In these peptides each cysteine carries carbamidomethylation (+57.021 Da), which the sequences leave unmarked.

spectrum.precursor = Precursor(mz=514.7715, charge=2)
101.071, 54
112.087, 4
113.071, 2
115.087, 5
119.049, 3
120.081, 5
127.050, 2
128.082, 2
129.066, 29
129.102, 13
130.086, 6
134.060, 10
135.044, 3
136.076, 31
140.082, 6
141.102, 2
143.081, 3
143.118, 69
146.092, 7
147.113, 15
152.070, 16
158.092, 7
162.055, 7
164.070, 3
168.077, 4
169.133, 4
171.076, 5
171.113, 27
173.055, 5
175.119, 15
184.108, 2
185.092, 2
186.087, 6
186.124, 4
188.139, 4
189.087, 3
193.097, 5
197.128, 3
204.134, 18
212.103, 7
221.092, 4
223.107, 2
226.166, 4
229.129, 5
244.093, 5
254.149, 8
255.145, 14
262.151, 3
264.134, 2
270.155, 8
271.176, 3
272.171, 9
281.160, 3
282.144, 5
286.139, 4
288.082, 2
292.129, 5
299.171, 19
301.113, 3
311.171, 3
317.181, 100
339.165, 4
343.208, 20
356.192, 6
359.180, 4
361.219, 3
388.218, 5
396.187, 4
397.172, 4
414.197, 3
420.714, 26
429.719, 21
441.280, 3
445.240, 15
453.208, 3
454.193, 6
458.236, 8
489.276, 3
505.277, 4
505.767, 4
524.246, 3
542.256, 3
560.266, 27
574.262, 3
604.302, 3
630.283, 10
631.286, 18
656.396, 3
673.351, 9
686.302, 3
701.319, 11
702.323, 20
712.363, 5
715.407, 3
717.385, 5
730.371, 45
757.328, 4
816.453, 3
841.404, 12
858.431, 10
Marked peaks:
mz,ion
147.113,y1 +K
204.134,y2 +G
317.181,y3 +P[Oxidation]
388.218,y4 +A
445.240,y5 +G
560.266,y6 +D
673.351,y7 +I
730.371,y8 +G
858.431,y9 +Q
429.719,y9^2
171.113,b2 +GL
299.171,b3 +Q
356.192,b4 +G
712.363,b8
129.102,y1-H2O
130.086,y1-NH3
186.124,y2-H2O
542.256,y6-H2O
841.404,y9-NH3
420.714,y9-H2O^2
281.160,b3-H2O
282.144,b3-NH3
339.165,b4-NH3
143.118,a2
271.176,a3
505.767,precursor-H2O^2
129.066,GA internal
143.081,P[Oxidation]G-CO internal
158.092,QG-CO internal
171.076,P[Oxidation]G internal
173.055,DG internal
185.092,AP[Oxidation] internal
186.087,QG internal
244.093,DGA internal
286.139,GID internal
414.197,QGID internal
101.071,immonium Q
Candidate peptides:
1. GLQGIDGAP[Oxidation]GK - probable
Formula: C43H73N13O16
Calculated mass: 1027.5298 Da
Bonds covered: 9 of 10
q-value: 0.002
Protein's organism: Brugia malayi
Order not fixed by the main ion series: G1-L2

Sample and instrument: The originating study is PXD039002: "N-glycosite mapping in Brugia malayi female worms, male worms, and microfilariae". Material from Brugia malayi was analysed. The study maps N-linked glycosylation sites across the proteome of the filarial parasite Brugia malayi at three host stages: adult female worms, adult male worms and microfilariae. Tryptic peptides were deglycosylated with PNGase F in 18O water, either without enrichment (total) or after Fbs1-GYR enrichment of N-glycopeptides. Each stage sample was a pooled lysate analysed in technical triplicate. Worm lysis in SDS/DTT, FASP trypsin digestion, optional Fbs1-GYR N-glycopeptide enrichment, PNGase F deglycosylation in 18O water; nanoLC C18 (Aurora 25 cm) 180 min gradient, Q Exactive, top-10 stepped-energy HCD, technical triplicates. Experimental condition: material: whole worms; time: adult male; treatment: PNGase F deglycosylation in 18O water; extract: total tryptic peptides (no enrichment). Cleavage enzyme: trypsin. Tandem mass spectra were obtained on Q Exactive.